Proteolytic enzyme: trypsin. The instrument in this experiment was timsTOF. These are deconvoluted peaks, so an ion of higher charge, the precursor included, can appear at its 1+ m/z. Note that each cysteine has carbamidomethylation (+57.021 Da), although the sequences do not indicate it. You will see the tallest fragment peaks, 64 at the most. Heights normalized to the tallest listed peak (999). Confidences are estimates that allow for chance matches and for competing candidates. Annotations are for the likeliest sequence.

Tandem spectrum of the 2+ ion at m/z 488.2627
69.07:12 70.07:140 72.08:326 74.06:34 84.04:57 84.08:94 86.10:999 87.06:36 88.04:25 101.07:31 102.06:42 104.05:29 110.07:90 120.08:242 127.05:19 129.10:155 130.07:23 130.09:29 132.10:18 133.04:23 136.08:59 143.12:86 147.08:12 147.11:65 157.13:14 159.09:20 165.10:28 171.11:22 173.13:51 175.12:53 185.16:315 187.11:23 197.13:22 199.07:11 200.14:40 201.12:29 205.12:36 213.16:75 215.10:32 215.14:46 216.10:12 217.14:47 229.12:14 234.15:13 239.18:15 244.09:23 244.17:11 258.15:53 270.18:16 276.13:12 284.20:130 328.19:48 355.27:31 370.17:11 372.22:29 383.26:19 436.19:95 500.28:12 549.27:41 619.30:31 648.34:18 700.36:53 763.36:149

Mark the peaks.
y1+ 147.11
y3+ 436.19
y4+ 549.27
y5+ 648.34
y6+ 763.36
b2+ 213.16
b3+ 328.19
b6+ 700.36
y1-H2O+ 129.10
y1-NH3+ 130.09
y2-H2O+ 258.15
a2+ 185.16
internal VD-CO 187.11
internal VD 215.10
Imm-V 72.08
Imm-E-H2O 84.04
Imm-K-NH3 84.08
Imm-L/I 86.10
Imm-D 88.04
Imm-E 102.06
Imm-C(cam) 133.04

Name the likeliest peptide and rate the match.
LVDVICEK 99%